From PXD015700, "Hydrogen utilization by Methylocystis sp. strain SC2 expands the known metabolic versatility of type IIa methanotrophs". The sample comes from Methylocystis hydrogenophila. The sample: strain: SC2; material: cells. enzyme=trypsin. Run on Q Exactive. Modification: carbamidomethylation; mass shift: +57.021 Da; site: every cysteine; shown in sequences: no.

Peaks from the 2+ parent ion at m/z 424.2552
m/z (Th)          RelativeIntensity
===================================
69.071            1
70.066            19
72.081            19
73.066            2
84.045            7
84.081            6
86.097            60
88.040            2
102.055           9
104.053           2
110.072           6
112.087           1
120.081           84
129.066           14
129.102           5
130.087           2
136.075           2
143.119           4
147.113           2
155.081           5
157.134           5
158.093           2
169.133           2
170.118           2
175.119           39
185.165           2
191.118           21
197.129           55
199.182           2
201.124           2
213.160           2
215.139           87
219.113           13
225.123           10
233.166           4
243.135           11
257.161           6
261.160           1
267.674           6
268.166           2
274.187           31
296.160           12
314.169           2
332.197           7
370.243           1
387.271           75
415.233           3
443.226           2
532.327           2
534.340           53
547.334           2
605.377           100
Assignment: EIAFLVR - confident, 98%
Monoisotopic mass: 846.4963 Da | Mass error: -0.6 ppm | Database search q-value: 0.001 | Observed mass: 846.496 Da | Order taken from the database: E1-I2
Assignments: {"72.081": "imm V", "84.045": "imm E-H2O", "86.097": "imm L/I", "102.055": "a1+", "112.087": "imm R-NH3", "120.081": "imm F", "158.093": "y1-NH3+", "175.119": "y1+", "185.165": "int(LV-CO)", "191.118": "int(AF-CO)", "213.160": "int(LV)", "215.139": "a2+", "219.113": "int(AF)", "225.123": "b2-H2O+", "233.166": "int(FL-CO)", "243.135": "b2+", "257.161": "y2-NH3+", "261.160": "int(FL)", "267.674": "y4++", "274.187": "y2+", "296.160": "b3-H2O+", "314.169": "b3+", "332.197": "int(IAF)", "370.243": "y3-NH3+", "387.271": "y3+", "443.226": "b4-H2O+", "534.340": "y4+", "605.377": "y5+"}